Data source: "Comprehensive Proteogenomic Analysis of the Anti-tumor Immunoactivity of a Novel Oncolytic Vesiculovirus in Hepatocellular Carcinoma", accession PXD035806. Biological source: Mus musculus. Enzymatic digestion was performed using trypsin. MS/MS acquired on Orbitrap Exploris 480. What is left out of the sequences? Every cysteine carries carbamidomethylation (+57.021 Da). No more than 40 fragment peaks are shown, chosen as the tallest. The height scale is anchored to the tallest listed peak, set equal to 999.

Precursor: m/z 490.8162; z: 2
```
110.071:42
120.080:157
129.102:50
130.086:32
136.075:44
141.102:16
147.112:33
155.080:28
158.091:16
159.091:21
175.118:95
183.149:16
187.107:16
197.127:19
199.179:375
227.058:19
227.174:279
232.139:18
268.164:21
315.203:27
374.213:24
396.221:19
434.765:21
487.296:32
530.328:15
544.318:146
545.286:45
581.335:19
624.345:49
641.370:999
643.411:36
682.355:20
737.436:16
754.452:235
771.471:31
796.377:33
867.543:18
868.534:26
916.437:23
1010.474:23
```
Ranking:
1. LILPGLQAR (99%)
Mods: none
Molecular formula: C45H81N13O11
Monoisotopic mass: 979.6179 Da
Mass error: -0.0 ppm
Intensity explained: 74%
Bond coverage: 7 of 8
From protein: Stimulator of interferon genes protein (Sting1, Q3TBT3)
Residues: 169-177
Species: Mus musculus
Precursor neutral mass: 979.618 Da
Order not fixed by the main ion series: Q7-A8
Fragment ions: PG internal at 155.080 | y1-NH3+ at 158.091 | y1+ at 175.118 | a2+ at 199.179 | b2+ at 227.174 | LPG internal at 268.164 | y3+ at 374.213 | PGLQ internal at 396.221 | y4+ at 487.296 | y5+ at 544.318 | y6-NH3+ at 624.345 | y6+ at 641.370 | y7+ at 754.452 | y8+ at 867.543